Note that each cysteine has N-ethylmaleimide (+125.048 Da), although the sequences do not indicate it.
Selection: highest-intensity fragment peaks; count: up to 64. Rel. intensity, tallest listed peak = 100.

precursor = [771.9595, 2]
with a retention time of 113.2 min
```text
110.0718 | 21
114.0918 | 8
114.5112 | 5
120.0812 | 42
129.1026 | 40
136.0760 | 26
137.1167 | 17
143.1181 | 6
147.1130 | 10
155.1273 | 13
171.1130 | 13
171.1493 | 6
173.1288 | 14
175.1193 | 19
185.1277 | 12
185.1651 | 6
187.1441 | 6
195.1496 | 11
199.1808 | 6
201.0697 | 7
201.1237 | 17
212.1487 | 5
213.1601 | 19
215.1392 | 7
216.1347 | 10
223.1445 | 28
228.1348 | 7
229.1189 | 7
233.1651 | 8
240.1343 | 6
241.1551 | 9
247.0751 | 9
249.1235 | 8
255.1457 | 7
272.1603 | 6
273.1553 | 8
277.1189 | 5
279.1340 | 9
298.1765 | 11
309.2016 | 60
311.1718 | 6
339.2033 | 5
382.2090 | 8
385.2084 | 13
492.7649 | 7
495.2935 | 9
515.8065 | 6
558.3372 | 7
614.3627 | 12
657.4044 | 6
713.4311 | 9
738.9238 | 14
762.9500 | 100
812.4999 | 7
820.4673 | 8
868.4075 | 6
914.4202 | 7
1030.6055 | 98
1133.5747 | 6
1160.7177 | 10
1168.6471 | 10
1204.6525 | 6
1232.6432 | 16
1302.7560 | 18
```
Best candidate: (ac)-VVGSKPLYVALAQR
Confidence in the match: good
Lower-ranked matches: none
Modified residues: acetylation on the N-terminus | Molecular formula: C71H119N19O19 | Calculated mass: 1541.8930 Da | Intensity explained: 49% | Cleavages seen: 8 of 13 | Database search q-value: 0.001 | From protein: Polyadenylate-binding protein (pAbp, P21187) | Residues: 351-364 | Species: Drosophila melanogaster | Precursor neutral mass: 1541.904 Da | Stretches of unproven order: V1-V2, P6-L7, A10-Q13
Peak labels:
- 175.1193: y1
- 558.3372: y5
- 657.4044: y6
- 820.4673: y7
- 1030.6055: y9
- 515.8065: y9++
- 1302.7560: y12
- 241.1551: b2
- 298.1765: b3
- 385.2084: b4
- 614.3627: y11-H2O++
- 223.1445: b2-H2O
- 495.2935: b5-H2O
- 114.0918: a1
- 213.1601: a2
- 762.9500: precursor-H2O++
- 143.1181: int. VA-CO
- 171.1130: int. VA
- 185.1277: int. AL
- 216.1347: int. SK
- 255.1457: int. GSK-H2O
- 273.1553: int. GSK
- 136.0760: Y immonium

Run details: The sample derives from Drosophila melanogaster. Sample details: strain: S2R+; material: cells; silac mix: Hakai knockdown (heavy) vs lacZ control knockdown (light), forward. Enzyme used for proteolysis: trypsin. Mass spectrometer Q Exactive Plus, fragmentation HCD.